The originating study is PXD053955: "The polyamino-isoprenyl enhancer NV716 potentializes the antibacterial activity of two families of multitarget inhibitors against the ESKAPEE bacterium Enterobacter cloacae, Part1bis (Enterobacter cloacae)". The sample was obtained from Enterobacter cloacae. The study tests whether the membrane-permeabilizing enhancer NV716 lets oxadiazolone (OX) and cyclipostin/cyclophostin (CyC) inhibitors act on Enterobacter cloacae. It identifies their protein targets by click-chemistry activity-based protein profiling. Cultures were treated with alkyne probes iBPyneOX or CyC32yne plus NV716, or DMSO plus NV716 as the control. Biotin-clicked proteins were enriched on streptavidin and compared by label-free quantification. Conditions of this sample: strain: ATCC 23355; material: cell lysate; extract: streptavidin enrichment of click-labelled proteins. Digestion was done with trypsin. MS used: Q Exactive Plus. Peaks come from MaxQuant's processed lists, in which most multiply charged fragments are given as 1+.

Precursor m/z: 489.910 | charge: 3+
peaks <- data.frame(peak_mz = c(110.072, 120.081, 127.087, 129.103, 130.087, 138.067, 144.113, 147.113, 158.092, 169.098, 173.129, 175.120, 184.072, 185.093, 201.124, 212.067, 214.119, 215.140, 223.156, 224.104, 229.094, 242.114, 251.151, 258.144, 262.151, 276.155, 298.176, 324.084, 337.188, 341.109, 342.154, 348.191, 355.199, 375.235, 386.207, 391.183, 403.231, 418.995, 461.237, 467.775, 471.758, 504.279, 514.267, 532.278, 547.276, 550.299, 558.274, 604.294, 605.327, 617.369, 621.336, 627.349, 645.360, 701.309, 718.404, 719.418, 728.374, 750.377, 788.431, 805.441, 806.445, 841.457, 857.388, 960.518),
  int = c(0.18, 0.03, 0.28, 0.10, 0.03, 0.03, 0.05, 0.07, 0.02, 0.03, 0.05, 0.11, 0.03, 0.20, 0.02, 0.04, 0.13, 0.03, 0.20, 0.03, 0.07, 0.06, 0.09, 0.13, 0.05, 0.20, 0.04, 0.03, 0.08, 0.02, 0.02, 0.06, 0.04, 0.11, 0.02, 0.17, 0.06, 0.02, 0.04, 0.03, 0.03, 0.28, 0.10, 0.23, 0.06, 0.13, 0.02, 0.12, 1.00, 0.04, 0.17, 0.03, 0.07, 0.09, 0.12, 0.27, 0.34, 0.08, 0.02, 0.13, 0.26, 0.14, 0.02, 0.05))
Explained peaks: y(1) +K 147.113; y(2) +E 276.155; y(3) +D 391.183; b(2) +[+43.0058]-TL 258.144; b(5) +LYA 605.327; b(6) +I 718.404; y(1)-H2O 129.103; y(1)-NH3 130.087; int NGG 229.094; int LYA 348.191
Putative peptide: [+43.0058]-TLLYAINGGMDEK 85%
Mods: carbamylation on the N-terminus
Intensity explained: 29%
Source protein: Formate acetyltransferase (pflB, A0A4Q2E9X4)
Location: 446-458
Protein's organism: Enterobacter cloacae